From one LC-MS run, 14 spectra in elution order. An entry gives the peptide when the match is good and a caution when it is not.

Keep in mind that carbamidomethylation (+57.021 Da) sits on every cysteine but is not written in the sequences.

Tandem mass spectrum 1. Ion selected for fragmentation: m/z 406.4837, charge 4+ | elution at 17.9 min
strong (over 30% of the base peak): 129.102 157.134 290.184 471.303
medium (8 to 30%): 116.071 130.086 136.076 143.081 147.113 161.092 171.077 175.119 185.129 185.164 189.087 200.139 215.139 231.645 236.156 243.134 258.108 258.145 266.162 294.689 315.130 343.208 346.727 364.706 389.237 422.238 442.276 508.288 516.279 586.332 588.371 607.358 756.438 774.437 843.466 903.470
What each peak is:
147.113,y1
389.237,y3
588.371,y5
294.689,y5 2+
774.437,y7
903.470,y8
266.162,b2
508.288,b4
607.358,b5
129.102,y1-H2O
130.086,y1-NH3
258.145,y2-H2O
Match: HKIEVIEGEAKLEK (prob. 99%)
Mass error: +1.1 ppm | Backbone bonds with an ion: 8 of 13

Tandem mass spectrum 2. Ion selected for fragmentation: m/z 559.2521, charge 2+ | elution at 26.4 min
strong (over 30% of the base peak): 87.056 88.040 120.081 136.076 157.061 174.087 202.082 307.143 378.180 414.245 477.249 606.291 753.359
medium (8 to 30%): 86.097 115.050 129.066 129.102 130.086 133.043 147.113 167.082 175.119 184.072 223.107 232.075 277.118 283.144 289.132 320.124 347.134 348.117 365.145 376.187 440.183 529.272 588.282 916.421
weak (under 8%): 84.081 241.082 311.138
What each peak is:
147.113,y1
307.143,y2
378.180,y3
477.249,y4
606.291,y5
753.359,y6
916.421,y7
202.082,b2
365.145,b3
129.102,y1-H2O
130.086,y1-NH3
289.132,y2-H2O
588.282,y5-H2O
184.072,b2-H2O
347.134,b3-H2O
348.117,b3-NH3
87.056,a1
174.087,a2
232.075,internal AC
277.118,internal FE
283.144,internal YF-CO
311.138,internal YF
376.187,internal FEV
440.183,internal YFE
84.081,immonium K-NH3
120.081,immonium F
133.043,immonium C(cam)
136.076,immonium Y
Match: NSYFEVACK (prob. 99%)
Mass error: -1.2 ppm | Backbone bonds with an ion: 7 of 8

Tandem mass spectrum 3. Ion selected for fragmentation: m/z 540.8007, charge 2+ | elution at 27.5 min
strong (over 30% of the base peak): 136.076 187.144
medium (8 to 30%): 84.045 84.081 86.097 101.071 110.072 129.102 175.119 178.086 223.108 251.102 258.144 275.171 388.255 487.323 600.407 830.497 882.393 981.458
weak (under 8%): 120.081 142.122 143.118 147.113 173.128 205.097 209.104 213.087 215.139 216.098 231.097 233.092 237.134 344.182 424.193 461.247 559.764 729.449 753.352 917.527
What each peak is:
147.113,y1
275.171,y2
388.255,y3
487.323,y4
600.407,y5
729.449,y6
830.497,y7
917.527,y8
251.102,b2
129.102,y1-H2O
258.144,y2-NH3
233.092,b2-H2O
223.108,a2
213.087,internal TE-H2O
231.097,internal TE
344.182,internal TEI
84.045,immonium E-H2O
84.081,immonium K-NH3
86.097,immonium L/I
101.071,immonium Q
136.076,immonium Y
Match: YSTEIVLQK (prob. 99%)
Mass error: +0.5 ppm | Backbone bonds with an ion: 8 of 8

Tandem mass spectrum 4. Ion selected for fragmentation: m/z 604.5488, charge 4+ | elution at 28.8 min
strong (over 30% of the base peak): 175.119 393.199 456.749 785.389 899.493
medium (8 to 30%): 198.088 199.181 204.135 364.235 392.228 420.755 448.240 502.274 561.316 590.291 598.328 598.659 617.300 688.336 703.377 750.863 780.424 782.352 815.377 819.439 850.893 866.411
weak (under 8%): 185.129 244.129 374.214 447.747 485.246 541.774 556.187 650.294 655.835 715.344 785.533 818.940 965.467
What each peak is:
175.119,y1
374.214,y3
502.274,y4
617.300,y5
688.336,y6
785.389,y7
393.199,y7 2+
364.235,b3
782.352,b7
541.774,b10 2+
485.246,y4-NH3
866.411,y16-NH3 2+
655.835,b12-H2O 2+
199.181,a2
244.129,internal DK
Match: LLHGDMDKATVFNTSPADQAQR (prob. 90%)
Mass error: +0.5 ppm | Backbone bonds with an ion: 9 of 21

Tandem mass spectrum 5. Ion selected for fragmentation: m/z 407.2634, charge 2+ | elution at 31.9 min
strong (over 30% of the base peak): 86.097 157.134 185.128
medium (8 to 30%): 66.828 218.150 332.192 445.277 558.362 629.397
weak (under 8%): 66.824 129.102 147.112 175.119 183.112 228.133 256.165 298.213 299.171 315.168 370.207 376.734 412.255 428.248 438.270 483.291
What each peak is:
147.112,y1
218.150,y2
332.192,y3
445.277,y4
558.362,y5
629.397,y6
185.128,b2
256.165,b3
129.102,y1-H2O
315.168,y3-NH3
428.248,y4-NH3
157.134,a2
228.133,internal LN
298.213,internal LAI
299.171,internal LNA
412.255,internal AILN
86.097,immonium L/I
Match: ALAILNAK (prob. 99%)
Mass error: +0.3 ppm | Backbone bonds with an ion: 6 of 7

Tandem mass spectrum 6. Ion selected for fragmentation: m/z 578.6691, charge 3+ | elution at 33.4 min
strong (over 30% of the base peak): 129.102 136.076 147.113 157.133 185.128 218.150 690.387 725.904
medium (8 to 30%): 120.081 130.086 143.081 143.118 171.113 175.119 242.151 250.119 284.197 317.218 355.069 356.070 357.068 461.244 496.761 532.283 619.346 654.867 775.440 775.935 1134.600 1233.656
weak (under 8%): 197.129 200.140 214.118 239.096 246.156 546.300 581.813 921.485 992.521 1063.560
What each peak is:
147.113,y1
218.150,y2
317.218,y3
619.346,y12 2+
654.867,y13 2+
690.387,y14 2+
725.904,y15 2+
775.440,y16 2+
185.128,b2
284.197,b3
581.813,b12 2+
129.102,y1-H2O
130.086,y1-NH3
200.140,y2-H2O
157.133,a2
143.081,internal AA
143.118,internal VA-CO
171.113,internal VA
214.118,internal AAA
242.151,internal VAA
775.935,y16 2+ isotope
Match: ALVAAAPERGPELAAVAK (prob. 99%)
Mass error: +1.1 ppm | Backbone bonds with an ion: 9 of 17

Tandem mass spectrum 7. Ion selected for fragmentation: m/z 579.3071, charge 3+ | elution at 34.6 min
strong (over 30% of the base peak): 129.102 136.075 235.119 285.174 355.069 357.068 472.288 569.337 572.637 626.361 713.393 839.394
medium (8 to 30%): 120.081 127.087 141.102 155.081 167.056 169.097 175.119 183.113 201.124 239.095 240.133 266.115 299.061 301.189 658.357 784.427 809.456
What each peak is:
175.119,y1
472.288,y4
569.337,y5
285.174,y5 2+
626.361,y6
713.393,y7
784.427,y8
839.394,b7
201.124,a2
127.087,internal GP-CO
155.081,internal GP
120.081,immonium F
136.075,immonium Y
Match: VEKYFGDIASGPPVTR (prob. 90%)
Mass error: +3.1 ppm | Backbone bonds with an ion: 7 of 15

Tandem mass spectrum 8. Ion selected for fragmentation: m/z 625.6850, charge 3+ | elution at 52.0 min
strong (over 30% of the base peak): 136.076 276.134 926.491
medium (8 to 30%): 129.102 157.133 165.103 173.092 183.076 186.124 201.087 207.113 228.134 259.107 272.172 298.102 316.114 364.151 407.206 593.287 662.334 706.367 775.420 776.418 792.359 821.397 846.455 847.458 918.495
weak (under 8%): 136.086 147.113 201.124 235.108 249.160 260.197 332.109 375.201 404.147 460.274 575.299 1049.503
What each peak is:
272.172,y2
926.491,y8
276.134,b2
375.201,b3
259.107,b2-NH3
136.076,immonium Y
Match: FQVLYLGKPVESLEPR (prob. 90%)
Mass error: +1.6 ppm | Backbone bonds with an ion: 4 of 15
Looks chimeric with: INAYEAEYAALSDEALK [z=3] - y1 147.113, b2 228.134, y2 260.197, y4 460.274, y5 575.299, y6 662.334, y7 775.420, y8 846.455

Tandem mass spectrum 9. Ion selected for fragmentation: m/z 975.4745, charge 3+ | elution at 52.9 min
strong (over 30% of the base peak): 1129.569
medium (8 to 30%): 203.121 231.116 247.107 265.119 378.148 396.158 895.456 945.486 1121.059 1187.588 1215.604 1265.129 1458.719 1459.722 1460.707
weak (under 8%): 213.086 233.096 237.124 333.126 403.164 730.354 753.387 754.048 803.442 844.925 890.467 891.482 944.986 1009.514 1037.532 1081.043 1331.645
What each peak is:
844.925,y15 2+
895.456,y16 2+
944.986,y17 2+
1037.532,y19 2+
1081.043,y20 2+
1129.569,y21 2+
1215.604,y23 2+
1265.129,y24 2+
265.119,b2
396.158,b3
1121.059,y21-NH3 2+
247.107,b2-H2O
378.148,b3-H2O
237.124,a2
203.121,internal MV-CO
213.086,internal DP
231.116,internal MV
233.096,internal TM
403.164,internal MVGD
945.486,y17 2+ isotope
Match: YTMVGDPSGQVTNNFEIMRPGVGLADR (prob. 90%)
Mass error: +2.1 ppm | Backbone bonds with an ion: 9 of 26

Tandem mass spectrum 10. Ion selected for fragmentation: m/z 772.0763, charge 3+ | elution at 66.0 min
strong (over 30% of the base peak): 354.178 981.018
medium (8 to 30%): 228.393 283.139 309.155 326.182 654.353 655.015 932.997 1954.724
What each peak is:
981.018,y17 2+
283.139,b4
354.178,b5
326.182,a5
Match: AGPGAPPTYPTLKDVDLADIFR (prob. 60%); alternatively something unlisted (prob. 40%)

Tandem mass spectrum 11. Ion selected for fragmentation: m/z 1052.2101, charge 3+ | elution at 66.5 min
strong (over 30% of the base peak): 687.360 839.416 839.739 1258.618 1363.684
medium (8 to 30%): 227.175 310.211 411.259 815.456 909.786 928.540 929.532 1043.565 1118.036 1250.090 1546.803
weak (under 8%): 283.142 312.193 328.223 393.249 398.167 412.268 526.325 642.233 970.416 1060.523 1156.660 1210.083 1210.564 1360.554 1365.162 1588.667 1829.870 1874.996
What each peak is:
687.360,y7
815.456,y8
928.540,y9
1043.565,y10
1156.660,y11
1546.803,y14
1874.996,y17
1210.083,y22 2+
1258.618,y23 2+
1363.684,y25 2+
227.175,b2
328.223,b3
526.325,b5
1250.090,y23-NH3 2+
310.211,b3-H2O
411.259,b4-H2O
283.142,internal PGQ
312.193,internal TPL
398.167,internal PGQD
642.233,internal PGQDED
Match: LLTTPLPGQDEDSQLFQDLDLKPMGGAVR (prob. 90%)
Mass error: +2.2 ppm | Backbone bonds with an ion: 13 of 28

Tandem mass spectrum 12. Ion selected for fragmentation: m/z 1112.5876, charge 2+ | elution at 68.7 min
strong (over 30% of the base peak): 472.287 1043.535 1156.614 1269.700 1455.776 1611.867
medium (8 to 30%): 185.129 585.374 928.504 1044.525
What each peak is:
472.287,y4
585.374,y5
928.504,y8
1043.535,y9
1156.614,y10
1269.700,y11
1455.776,y12
1611.867,y14
185.129,b2
Match: LAAQNDGVWLIDEDVLPTVR (prob. 90%)
Mass error: +3.2 ppm | Backbone bonds with an ion: 9 of 19

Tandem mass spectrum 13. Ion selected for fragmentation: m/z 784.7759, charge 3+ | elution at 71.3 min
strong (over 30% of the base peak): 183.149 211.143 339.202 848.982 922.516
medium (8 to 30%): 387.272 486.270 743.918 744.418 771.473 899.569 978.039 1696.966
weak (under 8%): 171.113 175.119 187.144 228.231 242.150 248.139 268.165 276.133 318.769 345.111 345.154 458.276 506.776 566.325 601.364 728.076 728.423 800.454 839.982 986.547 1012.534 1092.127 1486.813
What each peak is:
175.119,y1
387.272,y3
601.364,y5
771.473,y7
899.569,y8
1486.813,y14
743.918,y14 2+
800.454,y15 2+
1696.966,y16
848.982,y16 2+
922.516,y17 2+
986.547,y18 2+
728.076,y20 3+
171.113,b2
268.165,b3
839.982,y16-H2O 2+
978.039,y18-NH3 2+
183.149,internal PI-CO
211.143,internal PI
242.150,internal IQ
248.139,internal QF-CO
276.133,internal QF
339.202,internal PIQ
486.270,internal PIQF
744.418,y14 2+ isotope
Match: AVPIQFPIGSESNLKGLVDLVR (prob. 90%)
Mass error: -6.5 ppm | Backbone bonds with an ion: 12 of 21

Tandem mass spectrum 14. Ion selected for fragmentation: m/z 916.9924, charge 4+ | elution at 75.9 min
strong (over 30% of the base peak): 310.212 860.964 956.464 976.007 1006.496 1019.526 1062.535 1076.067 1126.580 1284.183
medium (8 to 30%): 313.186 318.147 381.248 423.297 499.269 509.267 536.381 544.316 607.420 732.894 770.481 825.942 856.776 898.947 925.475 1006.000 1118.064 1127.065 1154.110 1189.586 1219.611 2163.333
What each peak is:
509.267,y4
860.964,y16 2+
925.475,y17 2+
976.007,y18 2+
1019.526,y19 2+
1076.067,y20 2+
1154.110,y22 2+
1284.183,y24 2+
423.297,b4
536.381,b5
607.420,b6
770.481,b7
310.212,internal LPV
318.147,internal YGP
381.248,internal PVLA
544.316,internal PVLAY
Match: ILPVLAYGPSSPYGVLSTEASVGAITRDDLIAYQK (prob. 90%)
Mass error: +0.1 ppm | Backbone bonds with an ion: 12 of 34

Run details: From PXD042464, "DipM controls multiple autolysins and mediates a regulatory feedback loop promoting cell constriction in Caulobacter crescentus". The sample originates from Caulobacter vibrioides. The sample: strain: NA1000 derivative; material: cells; extract: anti-FLAG co-immunoprecipitation after formaldehyde crosslinking. The digest was prepared with trypsin. How were the spectra acquired? On Q Exactive Plus, using HCD.